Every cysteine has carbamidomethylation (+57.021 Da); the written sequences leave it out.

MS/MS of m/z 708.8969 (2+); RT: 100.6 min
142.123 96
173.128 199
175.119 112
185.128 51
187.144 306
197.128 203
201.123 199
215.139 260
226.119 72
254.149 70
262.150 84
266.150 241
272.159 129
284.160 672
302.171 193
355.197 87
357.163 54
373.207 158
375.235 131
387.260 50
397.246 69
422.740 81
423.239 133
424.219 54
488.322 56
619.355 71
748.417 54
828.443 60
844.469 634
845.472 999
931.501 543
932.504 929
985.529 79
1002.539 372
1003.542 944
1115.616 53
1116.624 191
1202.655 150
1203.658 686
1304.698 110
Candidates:
1) ITSLASPQMILSR [very high, 99%]
PTMs: none
Formula: C61H109N17O19S
Calculated mass: 1415.7806 Da
Mass error: -1.0 ppm
Share of listed intensity explained: 51%
Bonds covered: 10 of 12
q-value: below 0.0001
Precursor neutral mass: 1415.779 Da
Annotated peaks:
142.123 96 unassigned
173.128 199 SL-CO internal
175.119 112 y1
185.128 51 LA internal
187.144 306 a2
197.128 203 b2-H2O
201.123 199 SL internal
215.139 260 b2
226.119 72 PQ internal
254.149 70 SLA-H2O internal
262.150 84 y2
266.150 241 unassigned
272.159 129 SLA internal
284.160 672 b3-H2O
302.171 193 b3
355.197 87 unassigned
357.163 54 unassigned
373.207 158 TSLA internal
375.235 131 y3
387.260 50 unassigned
397.246 69 b4-H2O
422.740 81 y7 2+
423.239 133 unassigned
424.219 54 unassigned
488.322 56 y4
619.355 71 y5
748.417 54 unassigned
828.443 60 unassigned
844.469 634 y7
845.472 999 unassigned
931.501 543 y8
932.504 929 unassigned
985.529 79 unassigned
1002.539 372 y9
1003.542 944 unassigned
1115.616 53 y10
1116.624 191 unassigned
1202.655 150 y11
1203.658 686 unassigned
1304.698 110 unassigned

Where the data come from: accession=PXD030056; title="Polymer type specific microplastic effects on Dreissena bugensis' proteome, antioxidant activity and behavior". The analysed material came from Dreissena rostriformis bugensis. Conditions of this sample: material: digestive gland. The sample was digested using trypsin. The instrument used was Q Exactive HF-X.